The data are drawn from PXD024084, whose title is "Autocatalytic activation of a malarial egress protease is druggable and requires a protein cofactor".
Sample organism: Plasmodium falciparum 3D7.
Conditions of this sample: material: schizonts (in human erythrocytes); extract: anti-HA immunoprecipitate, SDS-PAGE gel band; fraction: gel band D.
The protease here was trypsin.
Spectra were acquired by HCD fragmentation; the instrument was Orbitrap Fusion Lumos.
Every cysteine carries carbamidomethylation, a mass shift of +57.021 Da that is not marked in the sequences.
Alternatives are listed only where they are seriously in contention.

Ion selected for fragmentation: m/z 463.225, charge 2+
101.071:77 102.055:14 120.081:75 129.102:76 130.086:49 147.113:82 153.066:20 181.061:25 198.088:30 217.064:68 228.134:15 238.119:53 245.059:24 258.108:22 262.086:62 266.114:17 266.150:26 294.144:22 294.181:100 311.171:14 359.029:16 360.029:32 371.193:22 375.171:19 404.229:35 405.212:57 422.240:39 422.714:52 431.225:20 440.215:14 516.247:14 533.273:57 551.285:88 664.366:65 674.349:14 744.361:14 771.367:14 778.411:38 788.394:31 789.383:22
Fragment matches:
294.181  y2
551.285  y4
147.113  y1
101.071  imm(Q)
129.102  y1-H2O
120.081  imm(F)
664.366  y5
262.086  b2
405.212  y3-NH3
533.273  y4-H2O
130.086  y1-NH3
422.240  y3
778.411  y6
404.229  y3-H2O
198.088  b2-CH4SO
245.059  b2-NH3
371.193  int(LEQ)
258.108  int(EQ)
431.225  precursor-CH4SO^2
375.171  b3
228.134  int(NL)
102.055  imm(E)
440.215  b4-CH4SO
311.171  b3-CH4SO
Suggested sequence: M(ox)NLEQFK
Estimated confidence: confident, 99%
PTMs: oxidation on M1; Share of listed intensity explained: 71%; Bonds covered: 6 of 6; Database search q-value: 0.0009; Protein match: Sporozoite and liver stage tryptophan-rich protein, putative (PF3D7_0830500, Q8IBD1); Location: 1-7; Precursor neutral mass: 924.435 Da